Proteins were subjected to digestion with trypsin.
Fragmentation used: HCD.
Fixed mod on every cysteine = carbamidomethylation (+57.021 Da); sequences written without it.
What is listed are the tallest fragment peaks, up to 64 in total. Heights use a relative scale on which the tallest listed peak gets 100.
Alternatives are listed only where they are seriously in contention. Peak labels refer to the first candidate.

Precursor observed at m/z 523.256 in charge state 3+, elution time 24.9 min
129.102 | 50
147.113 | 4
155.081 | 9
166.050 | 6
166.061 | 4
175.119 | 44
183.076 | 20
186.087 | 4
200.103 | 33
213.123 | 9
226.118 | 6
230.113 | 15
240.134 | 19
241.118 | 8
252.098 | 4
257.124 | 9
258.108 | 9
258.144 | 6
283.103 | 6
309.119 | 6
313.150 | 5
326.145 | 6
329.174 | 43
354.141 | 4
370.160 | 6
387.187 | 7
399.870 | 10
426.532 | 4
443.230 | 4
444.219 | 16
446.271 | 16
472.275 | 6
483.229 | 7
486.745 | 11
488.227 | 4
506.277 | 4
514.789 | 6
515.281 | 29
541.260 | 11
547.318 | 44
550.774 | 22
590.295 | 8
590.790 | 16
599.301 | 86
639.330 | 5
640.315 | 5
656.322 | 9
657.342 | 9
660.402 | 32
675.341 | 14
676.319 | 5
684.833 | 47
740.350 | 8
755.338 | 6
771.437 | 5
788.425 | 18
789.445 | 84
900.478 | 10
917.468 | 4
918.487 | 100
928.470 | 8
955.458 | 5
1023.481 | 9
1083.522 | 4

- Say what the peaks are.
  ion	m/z
y1	175.119
y4	444.219
y6	657.342
y6^2+	329.174
y8^2+	443.230
y9^2+	486.745
y11^2+	550.774
y12^2+	599.301
y13^2+	656.322
y14^2+	684.833
b2	200.103
b3	257.124
y6-H2O	639.330
y6-NH3	640.315
y7-NH3	755.338
y9-NH3	955.458
y11-NH3	1083.522
y12-H2O^2+	590.295
y12-NH3^2+	590.790
y14-NH3^2+	676.319
y15-NH3^2+	740.350
b2-NH3	183.076
b4-NH3	354.141
int. PG	155.081
int. QG	186.087
int. PGA	226.118
int. PGAS	313.150
int. GNPG	326.145
int. ASLD	387.187
int. PGASLD	541.260

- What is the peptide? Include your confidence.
  1. AQGNPGASLDGRPGDR [high]

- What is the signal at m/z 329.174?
  The signal at m/z 329.174 corresponds to y6^2+, namely the last 6 residues (GRPGDR), charge 2+.

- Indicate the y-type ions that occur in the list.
  y1, y4, y6, y8, y9, y11, y12, y13 and y14.

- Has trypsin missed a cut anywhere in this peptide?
  Missed sites: 0.

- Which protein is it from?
  Megakaryocyte and platelet inhibitory receptor G6b (MPIG6B, O95866), residues 15 to 30.